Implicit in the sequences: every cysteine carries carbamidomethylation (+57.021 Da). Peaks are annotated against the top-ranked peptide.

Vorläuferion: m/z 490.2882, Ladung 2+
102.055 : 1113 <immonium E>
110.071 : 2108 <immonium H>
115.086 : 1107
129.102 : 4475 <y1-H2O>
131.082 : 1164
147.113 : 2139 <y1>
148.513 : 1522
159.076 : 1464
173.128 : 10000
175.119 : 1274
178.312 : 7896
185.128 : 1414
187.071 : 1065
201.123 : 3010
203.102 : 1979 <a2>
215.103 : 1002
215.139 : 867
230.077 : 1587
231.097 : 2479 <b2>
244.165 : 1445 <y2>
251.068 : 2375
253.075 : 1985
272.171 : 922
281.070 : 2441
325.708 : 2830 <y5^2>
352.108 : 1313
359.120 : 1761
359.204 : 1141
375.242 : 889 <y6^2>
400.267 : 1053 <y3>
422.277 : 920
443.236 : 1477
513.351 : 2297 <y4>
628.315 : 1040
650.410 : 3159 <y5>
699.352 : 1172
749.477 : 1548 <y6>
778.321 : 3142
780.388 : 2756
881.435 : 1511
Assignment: TEVHIRPK (99%)
PTMs: none | Elemental formula: C43H74N14O12 | Theoretical neutral mass: 978.5611 Da | Precursor mass error: +0.8 ppm | Explained intensity: 32% | Order not fixed by the main ion series: T1-E2

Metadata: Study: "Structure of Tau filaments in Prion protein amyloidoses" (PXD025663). In terms of species, the sample is from Homo sapiens. Sarkosyl-insoluble Tau from frontal cortex grey matter; urea denaturation, TCEP/chloroacetamide, trypsin/Lys-C digestion, Sep-Pak cleanup; 90 min nanoLC on 25 cm EasySpray C18, Orbitrap Fusion Lumos DDA with CID or EThcD/HCD decision tree. Sample details: material: frontal cortex; clinical group: Alzheimer disease; extract: sarkosyl-insoluble Tau fraction. Protein cleavage by trypsin. Instrument = Orbitrap Fusion Lumos; fragmentation = HCD.